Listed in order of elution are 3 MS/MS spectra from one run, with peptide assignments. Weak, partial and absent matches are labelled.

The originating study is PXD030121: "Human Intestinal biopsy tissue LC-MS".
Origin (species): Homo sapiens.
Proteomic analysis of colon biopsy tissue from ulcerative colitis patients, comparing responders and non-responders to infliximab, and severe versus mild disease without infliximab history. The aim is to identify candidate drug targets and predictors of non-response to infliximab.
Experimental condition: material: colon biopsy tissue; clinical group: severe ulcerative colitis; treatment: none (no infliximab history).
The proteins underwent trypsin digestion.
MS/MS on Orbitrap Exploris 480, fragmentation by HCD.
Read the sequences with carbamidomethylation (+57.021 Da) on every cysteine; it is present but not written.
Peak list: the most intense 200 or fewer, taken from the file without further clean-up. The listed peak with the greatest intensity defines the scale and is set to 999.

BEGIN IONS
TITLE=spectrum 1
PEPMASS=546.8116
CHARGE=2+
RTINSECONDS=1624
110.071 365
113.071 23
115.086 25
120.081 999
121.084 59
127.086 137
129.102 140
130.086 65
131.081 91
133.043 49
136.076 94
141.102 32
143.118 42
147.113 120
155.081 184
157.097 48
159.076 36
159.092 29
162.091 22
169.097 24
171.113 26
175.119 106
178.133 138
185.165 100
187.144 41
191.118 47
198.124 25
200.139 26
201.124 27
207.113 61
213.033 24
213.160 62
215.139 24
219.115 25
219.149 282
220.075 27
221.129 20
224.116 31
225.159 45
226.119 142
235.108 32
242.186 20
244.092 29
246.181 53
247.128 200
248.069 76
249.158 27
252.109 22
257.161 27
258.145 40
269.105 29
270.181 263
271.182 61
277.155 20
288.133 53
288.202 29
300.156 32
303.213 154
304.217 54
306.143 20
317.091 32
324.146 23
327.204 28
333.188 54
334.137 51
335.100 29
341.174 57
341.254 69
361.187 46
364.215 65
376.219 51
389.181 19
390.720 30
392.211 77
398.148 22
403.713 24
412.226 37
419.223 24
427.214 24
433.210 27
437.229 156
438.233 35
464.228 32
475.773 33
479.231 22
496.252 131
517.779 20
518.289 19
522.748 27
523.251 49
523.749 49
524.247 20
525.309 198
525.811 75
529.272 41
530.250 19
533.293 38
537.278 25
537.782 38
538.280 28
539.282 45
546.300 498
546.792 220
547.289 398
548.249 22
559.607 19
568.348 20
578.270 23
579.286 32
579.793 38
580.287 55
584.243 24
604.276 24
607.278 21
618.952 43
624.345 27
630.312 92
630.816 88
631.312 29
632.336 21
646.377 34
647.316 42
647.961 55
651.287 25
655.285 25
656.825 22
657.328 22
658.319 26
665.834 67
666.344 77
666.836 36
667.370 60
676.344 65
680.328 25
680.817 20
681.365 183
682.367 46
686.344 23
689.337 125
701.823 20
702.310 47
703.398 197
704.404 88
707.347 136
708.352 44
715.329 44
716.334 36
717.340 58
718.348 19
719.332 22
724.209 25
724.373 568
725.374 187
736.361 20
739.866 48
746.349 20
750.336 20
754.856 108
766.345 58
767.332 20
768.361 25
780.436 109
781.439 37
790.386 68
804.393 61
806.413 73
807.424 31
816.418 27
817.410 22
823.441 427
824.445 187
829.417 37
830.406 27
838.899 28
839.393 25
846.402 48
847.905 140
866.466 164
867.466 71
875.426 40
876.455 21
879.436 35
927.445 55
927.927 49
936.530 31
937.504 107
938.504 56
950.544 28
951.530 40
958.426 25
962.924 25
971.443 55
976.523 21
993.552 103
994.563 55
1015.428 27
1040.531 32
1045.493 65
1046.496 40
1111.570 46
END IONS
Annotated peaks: a2 (129.102) | imm Y (136.076) | b2 (157.097) | y1 (175.119) | a3 (242.186) | b3 (270.181) | b3 M+1 (271.182) | internal GIVG (327.204) | y3 (333.188) | y7-NH3++ (403.713) | y7++ (412.226) | y4 (496.252) | y6-NH3 (707.347) | y6-NH3 M+1 (708.352) | y6 (724.373) | y6 M+1 (725.374) | y7-NH3 (806.413) | y7-NH3 M+1 (807.424) | y7 (823.441) | y7 M+1 (824.445) | y8 (936.530) | y9-NH3 (976.523) | y9 (993.552) | y9 M+1 (994.563)
Plausible peptides: {"VGIVGK(+43.01)YGTR": "90%"}
Theoretical neutral mass: 1091.6087 Da
Protein's organism: Homo sapiens

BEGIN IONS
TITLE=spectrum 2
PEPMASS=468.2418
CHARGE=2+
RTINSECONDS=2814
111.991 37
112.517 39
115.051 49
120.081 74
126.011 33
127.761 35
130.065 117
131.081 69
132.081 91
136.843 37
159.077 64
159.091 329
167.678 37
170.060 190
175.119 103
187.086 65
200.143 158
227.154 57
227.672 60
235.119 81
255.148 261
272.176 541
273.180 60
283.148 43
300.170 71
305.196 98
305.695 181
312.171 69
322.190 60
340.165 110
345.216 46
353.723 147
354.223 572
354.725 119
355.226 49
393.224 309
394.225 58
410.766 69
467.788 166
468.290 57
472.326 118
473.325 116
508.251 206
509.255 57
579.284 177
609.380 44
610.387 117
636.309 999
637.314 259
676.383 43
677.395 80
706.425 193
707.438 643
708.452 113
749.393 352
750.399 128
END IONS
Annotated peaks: imm F (120.081) | imm W (159.091) | y1 (175.119) | a2 (272.176) | a2 M+1 (273.180) | b2 (300.170) | y2 (322.190) | y3 (393.224) | y3 M+1 (394.225) | y4 (508.251) | y4 M+1 (509.255) | y5 (579.284) | y6 (636.309) | y6 M+1 (637.314) | y7 (749.393) | y7 M+1 (750.399)
Plausible peptides: {"WLGAN(+0.98)AFR": "99%"}
Theoretical neutral mass: 934.4661 Da
Protein's organism: Homo sapiens

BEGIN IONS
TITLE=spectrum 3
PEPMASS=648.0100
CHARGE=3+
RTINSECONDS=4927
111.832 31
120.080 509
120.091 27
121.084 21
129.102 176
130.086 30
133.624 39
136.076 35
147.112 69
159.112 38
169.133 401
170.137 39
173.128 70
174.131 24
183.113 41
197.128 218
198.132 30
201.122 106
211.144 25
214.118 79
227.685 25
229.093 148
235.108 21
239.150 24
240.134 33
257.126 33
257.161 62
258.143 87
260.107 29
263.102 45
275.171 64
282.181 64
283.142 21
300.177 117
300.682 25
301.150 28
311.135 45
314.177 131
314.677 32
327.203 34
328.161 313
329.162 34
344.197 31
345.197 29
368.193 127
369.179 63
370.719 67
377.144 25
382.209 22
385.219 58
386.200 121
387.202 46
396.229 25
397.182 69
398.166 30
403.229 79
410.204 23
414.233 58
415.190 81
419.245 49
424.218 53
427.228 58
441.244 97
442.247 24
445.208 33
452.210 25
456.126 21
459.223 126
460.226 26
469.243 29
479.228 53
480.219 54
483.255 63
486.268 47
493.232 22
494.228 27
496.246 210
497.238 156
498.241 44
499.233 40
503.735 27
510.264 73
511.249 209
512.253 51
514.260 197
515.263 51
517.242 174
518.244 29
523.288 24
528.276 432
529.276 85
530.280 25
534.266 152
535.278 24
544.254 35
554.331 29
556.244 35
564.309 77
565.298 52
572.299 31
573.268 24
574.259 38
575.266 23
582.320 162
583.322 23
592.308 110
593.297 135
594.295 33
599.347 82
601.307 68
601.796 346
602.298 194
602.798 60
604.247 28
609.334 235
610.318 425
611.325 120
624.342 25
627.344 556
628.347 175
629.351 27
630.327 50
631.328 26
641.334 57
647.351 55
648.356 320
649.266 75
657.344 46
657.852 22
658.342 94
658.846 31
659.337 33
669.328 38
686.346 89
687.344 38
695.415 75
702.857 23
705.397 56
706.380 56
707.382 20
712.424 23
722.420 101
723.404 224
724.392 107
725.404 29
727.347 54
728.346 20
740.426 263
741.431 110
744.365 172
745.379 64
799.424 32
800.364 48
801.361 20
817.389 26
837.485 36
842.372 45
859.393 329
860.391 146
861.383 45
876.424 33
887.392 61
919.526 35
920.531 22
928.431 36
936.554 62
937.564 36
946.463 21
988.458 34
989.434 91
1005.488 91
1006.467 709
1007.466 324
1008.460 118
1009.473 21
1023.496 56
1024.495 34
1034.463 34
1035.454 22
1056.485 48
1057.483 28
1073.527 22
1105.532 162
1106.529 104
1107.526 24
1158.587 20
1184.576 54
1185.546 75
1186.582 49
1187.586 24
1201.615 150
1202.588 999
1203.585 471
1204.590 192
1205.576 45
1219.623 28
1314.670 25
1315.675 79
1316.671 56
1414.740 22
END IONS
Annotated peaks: nothing assigned
Plausible peptides: unidentified